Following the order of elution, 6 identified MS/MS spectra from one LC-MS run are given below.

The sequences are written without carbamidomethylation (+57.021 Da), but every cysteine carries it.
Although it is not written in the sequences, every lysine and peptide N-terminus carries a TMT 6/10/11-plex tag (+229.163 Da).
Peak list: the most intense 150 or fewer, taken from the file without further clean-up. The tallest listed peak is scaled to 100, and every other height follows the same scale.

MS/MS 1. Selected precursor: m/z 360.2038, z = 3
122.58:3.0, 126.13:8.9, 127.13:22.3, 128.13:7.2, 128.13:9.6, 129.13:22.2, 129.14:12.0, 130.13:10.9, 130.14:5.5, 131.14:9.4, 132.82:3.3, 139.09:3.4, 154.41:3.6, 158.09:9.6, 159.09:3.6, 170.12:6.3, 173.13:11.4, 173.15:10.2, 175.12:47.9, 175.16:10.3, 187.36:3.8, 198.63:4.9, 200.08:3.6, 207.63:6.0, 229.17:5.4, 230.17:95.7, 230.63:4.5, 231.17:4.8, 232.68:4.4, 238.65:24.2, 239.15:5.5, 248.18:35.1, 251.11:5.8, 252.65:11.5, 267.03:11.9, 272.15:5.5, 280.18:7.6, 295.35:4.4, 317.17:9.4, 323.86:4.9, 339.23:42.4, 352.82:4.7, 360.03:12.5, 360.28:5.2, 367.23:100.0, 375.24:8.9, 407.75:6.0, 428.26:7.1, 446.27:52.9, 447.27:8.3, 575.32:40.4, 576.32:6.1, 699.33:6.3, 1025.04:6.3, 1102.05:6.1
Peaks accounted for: 175.12 y1, 375.24 y3, 446.27 y4, 575.32 y5, 367.23 b1, 252.65 b2^2+, 317.17 b3^2+, 158.09 y1-NH3, 428.26 y4-H2O, 339.23 a1, 230.17 whole tag, 126.13 reporter ion, 127.13 reporter ion, 128.13 reporter ion, 128.13 reporter ion, 129.13 reporter ion, 129.14 reporter ion, 130.13 reporter ion, 130.14 reporter ion, 131.14 reporter ion, 231.17 whole tag isotope, 447.27 y4 isotope, 576.32 y5 isotope
Shortlist:
1. HHEASIR: fairly confident, 95%
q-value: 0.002
Taxon: Homo sapiens
Neutral mass: 1077.590 Da
Order not fixed by the main ion series: S5-I6

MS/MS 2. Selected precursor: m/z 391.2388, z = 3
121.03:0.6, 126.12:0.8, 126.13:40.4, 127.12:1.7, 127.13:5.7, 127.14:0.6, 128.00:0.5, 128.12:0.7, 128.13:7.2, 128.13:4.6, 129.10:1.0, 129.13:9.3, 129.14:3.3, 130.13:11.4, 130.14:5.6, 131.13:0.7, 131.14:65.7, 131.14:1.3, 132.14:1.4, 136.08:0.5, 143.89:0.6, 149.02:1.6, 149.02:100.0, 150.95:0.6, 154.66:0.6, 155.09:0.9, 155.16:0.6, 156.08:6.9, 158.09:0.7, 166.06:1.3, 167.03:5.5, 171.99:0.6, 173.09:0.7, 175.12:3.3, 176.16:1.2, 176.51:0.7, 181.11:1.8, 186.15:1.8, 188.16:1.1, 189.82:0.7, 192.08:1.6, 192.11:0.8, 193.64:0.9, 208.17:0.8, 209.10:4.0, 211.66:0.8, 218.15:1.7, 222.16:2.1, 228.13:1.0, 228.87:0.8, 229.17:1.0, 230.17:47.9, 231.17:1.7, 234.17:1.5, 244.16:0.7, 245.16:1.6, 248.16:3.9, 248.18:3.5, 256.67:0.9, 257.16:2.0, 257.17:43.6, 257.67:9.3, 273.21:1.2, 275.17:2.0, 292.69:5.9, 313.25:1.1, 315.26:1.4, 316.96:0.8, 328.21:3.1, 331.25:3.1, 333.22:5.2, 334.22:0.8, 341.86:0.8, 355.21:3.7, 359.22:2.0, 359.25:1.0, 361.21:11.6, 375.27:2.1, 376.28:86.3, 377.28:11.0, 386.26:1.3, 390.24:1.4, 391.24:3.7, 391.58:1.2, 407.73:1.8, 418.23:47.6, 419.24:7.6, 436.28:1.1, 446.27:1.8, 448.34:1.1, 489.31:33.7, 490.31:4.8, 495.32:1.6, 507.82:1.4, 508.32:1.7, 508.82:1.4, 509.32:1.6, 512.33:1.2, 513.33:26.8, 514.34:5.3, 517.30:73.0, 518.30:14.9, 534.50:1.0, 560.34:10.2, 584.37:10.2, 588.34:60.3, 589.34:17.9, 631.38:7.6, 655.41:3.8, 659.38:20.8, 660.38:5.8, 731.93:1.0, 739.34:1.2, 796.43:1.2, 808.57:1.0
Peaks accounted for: 376.28 y1, 513.33 y2, 257.17 y2^2+, 584.37 y3, 292.69 y3^2+, 655.41 y4, 328.21 y4^2+, 361.21 b1, 418.23 b2, 517.30 b3, 588.34 b4, 659.38 b5, 796.43 b6, 359.25 y1-NH3, 495.32 y2-H2O, 333.22 a1, 489.31 a3, 560.34 a4, 631.38 a5, 391.24 precursor^3+, 181.11 int AH-CO, 209.10 int AH, 228.13 int GVA, 230.17 whole tag, 126.12 reporter ion, 126.13 reporter ion, 127.12 reporter ion, 127.13 reporter ion, 127.14 reporter ion, 128.12 reporter ion, 128.13 reporter ion, 128.13 reporter ion, 129.13 reporter ion, 129.14 reporter ion, 130.13 reporter ion, 130.14 reporter ion, 131.13 reporter ion, 131.14 reporter ion, 131.14 reporter ion, 132.14 reporter ion isotope, 231.17 whole tag isotope, 257.67 y2^2+ isotope, 377.28 y1 isotope, 419.24 b2 isotope, 490.31 a3 isotope, 514.34 y2 isotope, 518.30 b3 isotope, 589.34 b4 isotope, 660.38 b5 isotope
Shortlist:
1. MGVAAHK: confident, 99%
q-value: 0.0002
Taxon: Homo sapiens
Neutral mass: 1170.695 Da
Order not fixed by the main ion series: none

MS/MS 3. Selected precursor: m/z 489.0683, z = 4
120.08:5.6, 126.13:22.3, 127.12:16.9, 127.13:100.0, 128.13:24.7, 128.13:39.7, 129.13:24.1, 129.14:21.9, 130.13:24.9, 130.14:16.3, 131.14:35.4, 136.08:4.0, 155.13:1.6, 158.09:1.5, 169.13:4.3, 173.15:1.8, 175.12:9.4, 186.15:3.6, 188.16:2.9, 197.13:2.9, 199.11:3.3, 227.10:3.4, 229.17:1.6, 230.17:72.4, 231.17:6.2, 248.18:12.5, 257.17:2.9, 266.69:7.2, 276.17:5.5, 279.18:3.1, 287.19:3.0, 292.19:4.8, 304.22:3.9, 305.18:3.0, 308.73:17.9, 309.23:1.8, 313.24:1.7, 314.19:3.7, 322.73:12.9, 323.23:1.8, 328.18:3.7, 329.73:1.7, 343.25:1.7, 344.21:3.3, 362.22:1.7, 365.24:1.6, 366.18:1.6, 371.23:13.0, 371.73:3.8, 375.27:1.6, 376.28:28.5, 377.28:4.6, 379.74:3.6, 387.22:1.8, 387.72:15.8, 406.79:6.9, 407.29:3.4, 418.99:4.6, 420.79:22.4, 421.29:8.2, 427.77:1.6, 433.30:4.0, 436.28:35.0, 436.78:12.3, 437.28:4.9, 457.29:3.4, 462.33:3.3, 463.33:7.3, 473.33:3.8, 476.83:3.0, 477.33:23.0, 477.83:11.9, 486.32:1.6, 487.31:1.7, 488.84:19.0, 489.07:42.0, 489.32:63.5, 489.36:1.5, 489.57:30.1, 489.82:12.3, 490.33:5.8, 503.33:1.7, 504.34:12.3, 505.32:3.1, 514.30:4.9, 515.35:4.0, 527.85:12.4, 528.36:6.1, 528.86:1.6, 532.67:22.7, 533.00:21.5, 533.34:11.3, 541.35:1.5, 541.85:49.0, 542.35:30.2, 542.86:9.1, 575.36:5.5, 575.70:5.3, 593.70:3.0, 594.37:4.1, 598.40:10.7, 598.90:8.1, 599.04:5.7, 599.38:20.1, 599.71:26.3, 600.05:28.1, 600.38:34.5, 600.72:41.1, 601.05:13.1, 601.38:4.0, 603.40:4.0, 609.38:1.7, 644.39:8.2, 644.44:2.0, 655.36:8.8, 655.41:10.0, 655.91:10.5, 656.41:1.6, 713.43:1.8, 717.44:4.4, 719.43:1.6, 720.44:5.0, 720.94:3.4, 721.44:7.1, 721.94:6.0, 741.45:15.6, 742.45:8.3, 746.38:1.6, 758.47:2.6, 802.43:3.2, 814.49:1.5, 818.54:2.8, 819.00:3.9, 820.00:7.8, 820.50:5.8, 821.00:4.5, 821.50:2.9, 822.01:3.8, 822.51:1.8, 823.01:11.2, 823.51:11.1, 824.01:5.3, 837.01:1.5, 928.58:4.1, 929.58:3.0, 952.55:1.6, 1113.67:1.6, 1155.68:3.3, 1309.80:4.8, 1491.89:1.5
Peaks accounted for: 376.28 y1, 266.69 y2^2+, 758.47 y4, 379.74 y4^2+, 436.28 y5^2+, 1113.67 y7, 1309.80 y9, 655.41 y9^2+, 287.19 b1, 644.44 b2, 322.73 b2^2+, 420.79 b4^2+, 477.33 b5^2+, 541.85 b6^2+, 598.40 b7^2+, 515.35 y2-NH3, 644.39 y3-NH3, 741.45 y4-NH3, 371.23 y4-NH3^2+, 427.77 y5-NH3^2+, 489.07 precursor^4+, 230.17 whole tag, 126.13 reporter ion, 127.12 reporter ion, 127.13 reporter ion, 128.13 reporter ion, 128.13 reporter ion, 129.13 reporter ion, 129.14 reporter ion, 130.13 reporter ion, 130.14 reporter ion, 131.14 reporter ion, 231.17 whole tag isotope, 323.23 b2^2+ isotope, 371.73 y4-NH3^2+ isotope, 377.28 y1 isotope, 421.29 b4^2+ isotope, 436.78 y5^2+ isotope, 437.28 y5^2+ 2nd isotope, 477.83 b5^2+ isotope, 489.32 precursor^4+ isotope, 489.57 precursor^4+ 2nd isotope, 489.82 precursor^4+ 3rd isotope, 542.35 b6^2+ isotope, 542.86 b6^2+ 2nd isotope, 598.90 b7^2+ isotope, 655.91 y9^2+ isotope, 656.41 y9^2+ 2nd isotope, 742.45 y4-NH3 isotope
Shortlist:
1. GKPVLELPERK: confident, 99%
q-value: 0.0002
Taxon: Homo sapiens
Neutral mass: 1952.244 Da
Order not fixed by the main ion series: P3-V4, P8-E9

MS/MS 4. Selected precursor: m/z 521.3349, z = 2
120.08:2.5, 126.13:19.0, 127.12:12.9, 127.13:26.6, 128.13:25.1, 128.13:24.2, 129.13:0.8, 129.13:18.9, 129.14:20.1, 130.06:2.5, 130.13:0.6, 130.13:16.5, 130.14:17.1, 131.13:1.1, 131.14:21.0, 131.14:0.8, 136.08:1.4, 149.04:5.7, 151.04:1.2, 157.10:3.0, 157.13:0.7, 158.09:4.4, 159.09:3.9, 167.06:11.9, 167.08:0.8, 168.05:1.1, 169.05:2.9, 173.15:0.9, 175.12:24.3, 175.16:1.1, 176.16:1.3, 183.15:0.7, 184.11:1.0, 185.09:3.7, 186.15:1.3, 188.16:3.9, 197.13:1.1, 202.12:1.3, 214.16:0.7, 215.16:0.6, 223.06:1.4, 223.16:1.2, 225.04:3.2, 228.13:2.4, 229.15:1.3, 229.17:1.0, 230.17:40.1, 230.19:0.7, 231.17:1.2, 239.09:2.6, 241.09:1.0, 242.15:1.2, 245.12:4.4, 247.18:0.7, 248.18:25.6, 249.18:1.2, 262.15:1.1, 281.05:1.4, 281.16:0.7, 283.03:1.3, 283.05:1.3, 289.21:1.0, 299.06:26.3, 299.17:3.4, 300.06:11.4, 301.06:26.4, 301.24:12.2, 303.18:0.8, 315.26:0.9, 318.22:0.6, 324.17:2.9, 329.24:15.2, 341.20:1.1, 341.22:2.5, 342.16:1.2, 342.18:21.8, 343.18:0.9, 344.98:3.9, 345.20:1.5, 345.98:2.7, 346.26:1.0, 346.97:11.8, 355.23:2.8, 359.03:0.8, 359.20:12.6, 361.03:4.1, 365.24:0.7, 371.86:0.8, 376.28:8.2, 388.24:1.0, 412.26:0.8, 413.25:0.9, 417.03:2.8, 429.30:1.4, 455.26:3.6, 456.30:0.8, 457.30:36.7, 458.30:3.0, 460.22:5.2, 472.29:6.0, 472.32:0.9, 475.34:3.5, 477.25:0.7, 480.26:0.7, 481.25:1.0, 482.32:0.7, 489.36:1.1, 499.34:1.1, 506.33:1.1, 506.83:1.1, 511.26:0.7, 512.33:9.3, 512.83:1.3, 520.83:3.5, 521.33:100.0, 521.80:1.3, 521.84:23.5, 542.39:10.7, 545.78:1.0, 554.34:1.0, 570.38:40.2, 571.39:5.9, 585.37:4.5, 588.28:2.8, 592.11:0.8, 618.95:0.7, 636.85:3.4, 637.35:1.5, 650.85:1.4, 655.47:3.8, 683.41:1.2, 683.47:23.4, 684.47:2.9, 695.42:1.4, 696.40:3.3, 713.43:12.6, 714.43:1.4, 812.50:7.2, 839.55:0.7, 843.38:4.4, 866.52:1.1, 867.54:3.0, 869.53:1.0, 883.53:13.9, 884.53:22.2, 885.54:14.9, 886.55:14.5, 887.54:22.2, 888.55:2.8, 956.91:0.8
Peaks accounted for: 175.12 y1, 262.15 y2, 359.20 y3, 472.29 y4, 585.37 y5, 713.43 y6, 329.24 b1, 457.30 b2, 570.38 b3, 683.47 b4, 158.09 y1-NH3, 245.12 y2-NH3, 341.20 y3-H2O, 342.18 y3-NH3, 455.26 y4-NH3, 228.13 y4-NH3^2+, 695.42 y6-H2O, 696.40 y6-NH3, 301.24 a1, 429.30 a2, 542.39 a3, 655.47 a4, 512.33 precursor-H2O^2+, 512.83 precursor-NH3^2+, 521.33 precursor^2+, 157.10 int PS-CO, 167.08 int PS-H2O, 185.09 int PS, 214.16 int QL-CO, 242.15 int QL, 355.23 int QLL, 230.17 whole tag, 126.13 reporter ion, 127.12 reporter ion, 127.13 reporter ion, 128.13 reporter ion, 128.13 reporter ion, 129.13 reporter ion, 129.13 reporter ion, 129.14 reporter ion, 130.13 reporter ion, 130.13 reporter ion, 130.14 reporter ion, 131.13 reporter ion, 131.14 reporter ion, 131.14 reporter ion, 231.17 whole tag isotope, 343.18 y3-NH3 isotope, 458.30 b2 isotope, 521.84 precursor^2+ isotope, 571.39 b3 isotope, 684.47 b4 isotope, 714.43 y6 isotope
Shortlist:
1. VQLLPSR: confident, 99%
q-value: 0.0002
Neutral mass: 1040.655 Da
Order not fixed by the main ion series: none

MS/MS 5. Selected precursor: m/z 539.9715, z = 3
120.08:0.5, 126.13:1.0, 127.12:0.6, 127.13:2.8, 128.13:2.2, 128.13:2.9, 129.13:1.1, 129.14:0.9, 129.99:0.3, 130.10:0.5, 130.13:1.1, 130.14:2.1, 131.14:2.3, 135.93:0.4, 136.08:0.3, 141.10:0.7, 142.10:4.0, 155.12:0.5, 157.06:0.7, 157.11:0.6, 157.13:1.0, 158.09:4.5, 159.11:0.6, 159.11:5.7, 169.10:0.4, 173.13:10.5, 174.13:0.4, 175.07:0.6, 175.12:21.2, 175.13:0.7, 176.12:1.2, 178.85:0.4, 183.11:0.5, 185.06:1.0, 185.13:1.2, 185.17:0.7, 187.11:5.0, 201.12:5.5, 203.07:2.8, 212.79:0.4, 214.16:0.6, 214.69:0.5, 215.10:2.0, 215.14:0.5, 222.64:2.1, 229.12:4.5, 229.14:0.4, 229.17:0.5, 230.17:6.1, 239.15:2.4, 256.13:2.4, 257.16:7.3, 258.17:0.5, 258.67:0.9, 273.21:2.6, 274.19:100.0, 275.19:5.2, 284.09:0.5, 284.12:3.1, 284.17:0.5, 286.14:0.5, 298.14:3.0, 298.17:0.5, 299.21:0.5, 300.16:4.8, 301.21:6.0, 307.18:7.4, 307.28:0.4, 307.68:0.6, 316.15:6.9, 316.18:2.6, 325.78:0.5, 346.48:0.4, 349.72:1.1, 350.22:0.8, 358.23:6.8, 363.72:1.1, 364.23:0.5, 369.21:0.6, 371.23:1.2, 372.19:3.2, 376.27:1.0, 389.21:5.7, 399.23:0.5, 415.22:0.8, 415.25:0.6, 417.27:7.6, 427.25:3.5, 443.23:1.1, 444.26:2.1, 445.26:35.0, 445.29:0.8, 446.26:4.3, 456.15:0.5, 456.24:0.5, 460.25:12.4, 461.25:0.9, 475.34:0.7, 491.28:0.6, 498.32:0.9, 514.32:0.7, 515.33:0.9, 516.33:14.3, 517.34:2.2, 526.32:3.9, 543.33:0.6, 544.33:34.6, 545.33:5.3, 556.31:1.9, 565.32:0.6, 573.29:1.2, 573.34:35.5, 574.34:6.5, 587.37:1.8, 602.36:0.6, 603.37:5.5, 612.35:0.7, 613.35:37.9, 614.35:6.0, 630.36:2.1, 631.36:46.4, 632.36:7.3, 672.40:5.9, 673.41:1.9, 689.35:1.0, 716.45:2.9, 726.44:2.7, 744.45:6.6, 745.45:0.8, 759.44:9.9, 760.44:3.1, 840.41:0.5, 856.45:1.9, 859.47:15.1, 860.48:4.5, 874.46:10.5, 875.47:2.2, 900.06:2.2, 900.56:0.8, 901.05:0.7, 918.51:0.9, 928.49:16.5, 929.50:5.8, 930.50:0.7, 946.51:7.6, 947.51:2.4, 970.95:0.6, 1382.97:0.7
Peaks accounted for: 175.12 y1, 274.19 y2, 389.21 y3, 460.25 y4, 573.34 y5, 672.40 y6, 759.44 y7, 874.46 y8, 301.21 b1, 358.23 b2, 445.26 b3, 544.33 b4, 631.36 b5, 744.45 b6, 859.47 b7, 946.51 b8, 157.11 y1-H2O, 158.09 y1-NH3, 257.16 y2-NH3, 372.19 y3-NH3, 443.23 y4-NH3, 556.31 y5-NH3, 856.45 y8-H2O, 427.25 b3-H2O, 526.32 b4-H2O, 613.35 b5-H2O, 726.44 b6-H2O, 928.49 b8-H2O, 273.21 a1, 417.27 a3, 516.33 a4, 603.37 a5, 716.45 a6, 918.51 a8, 157.13 int LA-CO, 159.11 int SV-CO, 169.10 int SV-H2O, 173.13 int SL-CO, 175.07 int DS-CO, 183.11 int SL-H2O, 185.06 int DS-H2O, 185.13 int LA, 187.11 int SV, 201.12 int SL, 203.07 int DS, 215.10 int DV, 229.12 int LD, 286.14 int ADV, 298.14 int SLD-H2O, 300.16 int LAD, 316.15 int SLD, 371.23 int SVLA, 399.23 int VLAD, 415.22 int VSLD, 230.17 whole tag, 126.13 reporter ion, 127.12 reporter ion, 127.13 reporter ion, 128.13 reporter ion, 128.13 reporter ion, 129.13 reporter ion, 129.14 reporter ion, 130.13 reporter ion, 130.14 reporter ion, 131.14 reporter ion, 174.13 int SL-CO isotope, 176.12 y1 isotope, 258.17 y2-NH3 isotope, 275.19 y2 isotope, 446.26 b3 isotope, 461.25 y4 isotope, 517.34 a4 isotope, 545.33 b4 isotope, 574.34 y5 isotope, 614.35 b5-H2O isotope, 632.36 b5 isotope, 673.41 y6 isotope, 745.45 b6 isotope, 760.44 y7 isotope, 860.48 b7 isotope, 875.47 y8 isotope, 929.50 b8-H2O isotope, 930.50 b8-H2O 2nd isotope, 947.51 b8 isotope
Shortlist:
1. AGSVSLDSVLADVR: confident, 99%
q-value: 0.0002
Taxon: Homo sapiens
Neutral mass: 1616.893 Da
Order not fixed by the main ion series: none

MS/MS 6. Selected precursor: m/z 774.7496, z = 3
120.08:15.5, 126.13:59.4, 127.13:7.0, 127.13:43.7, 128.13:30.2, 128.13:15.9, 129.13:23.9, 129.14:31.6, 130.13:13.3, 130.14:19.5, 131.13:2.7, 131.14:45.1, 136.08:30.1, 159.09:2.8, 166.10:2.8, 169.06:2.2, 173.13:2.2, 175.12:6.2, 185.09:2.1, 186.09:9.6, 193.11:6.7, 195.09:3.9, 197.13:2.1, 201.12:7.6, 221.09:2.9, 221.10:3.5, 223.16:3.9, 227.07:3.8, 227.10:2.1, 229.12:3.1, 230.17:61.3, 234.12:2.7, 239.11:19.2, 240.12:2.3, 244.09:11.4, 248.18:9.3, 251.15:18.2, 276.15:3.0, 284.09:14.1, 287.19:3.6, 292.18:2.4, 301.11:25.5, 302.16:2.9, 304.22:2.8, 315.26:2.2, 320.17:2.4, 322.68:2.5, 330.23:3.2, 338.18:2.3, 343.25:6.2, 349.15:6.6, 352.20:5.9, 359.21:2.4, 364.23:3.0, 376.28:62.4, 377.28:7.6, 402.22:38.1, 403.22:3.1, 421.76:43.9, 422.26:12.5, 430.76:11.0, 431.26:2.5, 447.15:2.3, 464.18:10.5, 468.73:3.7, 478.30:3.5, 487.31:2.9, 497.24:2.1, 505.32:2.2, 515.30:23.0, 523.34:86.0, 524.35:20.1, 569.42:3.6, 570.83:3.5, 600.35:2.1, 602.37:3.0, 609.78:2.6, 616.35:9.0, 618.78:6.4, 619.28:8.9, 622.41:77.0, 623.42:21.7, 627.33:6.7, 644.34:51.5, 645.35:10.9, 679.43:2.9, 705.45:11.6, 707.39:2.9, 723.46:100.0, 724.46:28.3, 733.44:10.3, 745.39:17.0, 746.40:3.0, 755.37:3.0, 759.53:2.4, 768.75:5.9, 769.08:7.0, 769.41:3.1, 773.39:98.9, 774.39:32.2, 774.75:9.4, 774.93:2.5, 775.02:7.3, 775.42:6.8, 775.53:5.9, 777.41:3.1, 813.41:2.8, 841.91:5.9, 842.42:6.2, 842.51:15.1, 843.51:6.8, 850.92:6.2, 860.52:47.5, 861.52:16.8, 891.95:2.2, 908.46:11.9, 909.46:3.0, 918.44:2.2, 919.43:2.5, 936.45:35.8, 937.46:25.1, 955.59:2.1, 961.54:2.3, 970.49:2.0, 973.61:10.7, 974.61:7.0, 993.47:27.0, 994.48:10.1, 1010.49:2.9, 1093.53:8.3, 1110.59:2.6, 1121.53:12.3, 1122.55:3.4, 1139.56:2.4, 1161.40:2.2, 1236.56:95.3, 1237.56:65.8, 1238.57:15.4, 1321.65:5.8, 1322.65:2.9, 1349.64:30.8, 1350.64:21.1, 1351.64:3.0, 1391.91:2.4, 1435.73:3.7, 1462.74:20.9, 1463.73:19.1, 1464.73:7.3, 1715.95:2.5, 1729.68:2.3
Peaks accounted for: 376.28 y1, 523.34 y2, 622.41 y3, 723.46 y4, 860.52 y5, 430.76 y5^2+, 973.61 y6, 487.31 y6^2+, 287.19 b1, 402.22 b2, 515.30 b3, 644.34 b4, 936.45 b6, 993.47 b7, 1121.53 b8, 1236.56 b9, 1349.64 b10, 1462.74 b11, 850.92 b13^2+, 705.45 y4-H2O, 842.51 y5-H2O, 421.76 y5-H2O^2+, 955.59 y6-H2O, 478.30 y6-H2O^2+, 755.37 b5-H2O, 918.44 b6-H2O, 841.91 b13-H2O^2+, 891.95 b14-NH3^2+, 616.35 a4, 908.46 a6, 1093.53 a8, 1321.65 a10, 768.75 precursor-H2O^3+, 774.75 precursor^3+, 173.13 int TV-CO, 186.09 int GQ, 201.12 int TV, 221.09 int YG, 221.10 int HT-H2O, 223.16 int LH-CO, 229.12 int DL, 239.11 int HT, 244.09 int QD, 251.15 int LH, 301.11 int GQD, 320.17 int HTV-H2O, 338.18 int HTV, 349.15 int YGQ, 352.20 int LHT, 364.23 int LLH, 464.18 int YGQD, 120.08 F immonium, 136.08 Y immonium, 230.17 whole tag, 126.13 reporter ion, 127.13 reporter ion, 127.13 reporter ion, 128.13 reporter ion, 128.13 reporter ion, 129.13 reporter ion, 129.14 reporter ion, 130.13 reporter ion, 130.14 reporter ion, 131.13 reporter ion, 131.14 reporter ion, 240.12 int HT isotope, 377.28 y1 isotope, 403.22 b2 isotope, 422.26 y5-H2O^2+ isotope, 431.26 y5^2+ isotope, 524.35 y2 isotope, 623.42 y3 isotope, 645.35 b4 isotope, 724.46 y4 isotope, 769.08 precursor-H2O^3+ isotope, 842.42 b13-H2O^2+ isotope, 843.51 y5-H2O isotope, 861.52 y5 isotope, 909.46 a6 isotope, 937.46 b6 isotope, 974.61 y6 isotope, 994.48 b7 isotope, 1237.56 b9 isotope, 1238.57 b9 2nd isotope, 1322.65 a10 isotope, 1350.64 b10 isotope, 1351.64 b10 2nd isotope, 1463.73 b11 isotope, 1464.73 b11 2nd isotope
Shortlist:
1. GDLEEYGQDLLHTVFK: confident, 99%
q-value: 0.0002
Taxon: Homo sapiens
Neutral mass: 2321.227 Da
Order not fixed by the main ion series: E5-Y6

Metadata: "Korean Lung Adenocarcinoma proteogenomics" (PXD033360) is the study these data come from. The sample analysed here came from Homo sapiens. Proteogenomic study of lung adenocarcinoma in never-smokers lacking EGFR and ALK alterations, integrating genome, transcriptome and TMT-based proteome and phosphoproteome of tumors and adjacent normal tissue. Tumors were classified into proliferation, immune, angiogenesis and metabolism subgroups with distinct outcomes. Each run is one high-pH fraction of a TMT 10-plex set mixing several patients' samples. Conditions of this sample: material: lung tissue; clinical group: never-smoker lung adenocarcinoma without EGFR or ALK alteration; extract: tryptic peptides, high-pH reversed-phase fraction, global proteome; fraction: 17. Digestion enzyme: trypsin. Instrument = Q Exactive; fragmentation = HCD.